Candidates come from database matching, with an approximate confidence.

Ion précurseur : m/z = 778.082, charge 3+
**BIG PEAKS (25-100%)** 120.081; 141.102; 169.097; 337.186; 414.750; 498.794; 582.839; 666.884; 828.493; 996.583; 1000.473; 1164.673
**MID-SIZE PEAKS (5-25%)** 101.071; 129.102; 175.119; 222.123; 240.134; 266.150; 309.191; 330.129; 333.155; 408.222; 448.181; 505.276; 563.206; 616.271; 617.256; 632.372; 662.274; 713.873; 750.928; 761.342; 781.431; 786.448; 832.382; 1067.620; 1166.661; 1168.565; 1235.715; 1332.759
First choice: FGQDDVVAPAPAPAPAPVVETKR
How sure: very strong
Lower-ranked matches: nothing close
PTMs: none | Chemical formula: C105H166N28O32 | Monoisotopic mass: 2331.2223 Da | Share of listed intensity explained: 89% | Order taken from the database: F1-Q3, P9-A10, P15-A16, P17-V18, V19-K22
Annotation: 101.071 = Imm-Q, 120.081 = Imm-F, 141.102 = int AP-CO, 169.097 = int AP, 175.119 = y(1)+, 240.134 = int APA, 266.150 = int PAP, 330.129 = int DDV, 333.155 = b(3)+, 337.186 = int APAP, 414.750 = y(7)++, 448.181 = b(4)+, 498.794 = y(9)++, 505.276 = int PAPAPA, 563.206 = b(5)+, 582.839 = y(11)++, 632.372 = y(5)+, 662.274 = b(6)+, 666.884 = y(13)++, 750.928 = y(15)++, 761.342 = b(7)+, 786.448 = y(16)++, 828.493 = y(7)+, 832.382 = b(8)+, 996.583 = y(9)+, 1000.473 = b(10)+, 1067.620 = y(10)+, 1164.673 = y(11)+, 1168.565 = b(12)+, 1235.715 = y(12)+, 1332.759 = y(13)+

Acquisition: Enzyme used for proteolysis: trypsin. The mass spectrometer used for acquisition was Q Exactive HF.